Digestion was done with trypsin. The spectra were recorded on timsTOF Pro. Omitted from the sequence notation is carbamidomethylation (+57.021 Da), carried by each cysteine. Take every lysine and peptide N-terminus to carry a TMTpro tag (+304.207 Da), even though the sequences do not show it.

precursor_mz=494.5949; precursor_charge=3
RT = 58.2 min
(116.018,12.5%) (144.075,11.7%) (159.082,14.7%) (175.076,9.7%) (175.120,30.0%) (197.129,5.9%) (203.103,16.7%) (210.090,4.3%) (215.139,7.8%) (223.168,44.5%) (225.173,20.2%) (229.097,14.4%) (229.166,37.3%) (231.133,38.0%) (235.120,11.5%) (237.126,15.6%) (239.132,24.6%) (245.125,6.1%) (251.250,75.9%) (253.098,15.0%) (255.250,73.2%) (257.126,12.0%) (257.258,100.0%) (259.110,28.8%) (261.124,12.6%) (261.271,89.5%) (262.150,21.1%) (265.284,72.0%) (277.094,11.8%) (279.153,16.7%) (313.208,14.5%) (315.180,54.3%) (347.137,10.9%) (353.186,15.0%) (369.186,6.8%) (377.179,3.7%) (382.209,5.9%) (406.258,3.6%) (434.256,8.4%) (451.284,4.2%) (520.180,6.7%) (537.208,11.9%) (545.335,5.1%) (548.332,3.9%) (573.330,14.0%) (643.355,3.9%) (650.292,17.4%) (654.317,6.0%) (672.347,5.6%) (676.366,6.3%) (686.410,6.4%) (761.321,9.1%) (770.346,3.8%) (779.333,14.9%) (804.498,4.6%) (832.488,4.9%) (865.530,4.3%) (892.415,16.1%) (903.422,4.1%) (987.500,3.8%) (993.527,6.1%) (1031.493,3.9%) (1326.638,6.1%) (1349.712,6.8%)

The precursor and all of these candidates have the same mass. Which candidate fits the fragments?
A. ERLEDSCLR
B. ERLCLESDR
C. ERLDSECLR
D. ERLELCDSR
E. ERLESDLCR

Option D, ERLELCDSR.

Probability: 0.99
Annotated peaks: 175.120 -> y1, 262.150 -> y2, 650.292 -> y5, 892.415 -> y7, 779.333 -> y6, 573.330 -> b2-17, 537.208 -> y4, 761.321 -> y6-18, 434.256 -> b1, 520.180 -> y4-17, 686.410 -> b3-17, 245.125 -> y2-17, 832.488 -> b4, 1031.493 -> y8-17, 377.179 -> y3, 406.258 -> a1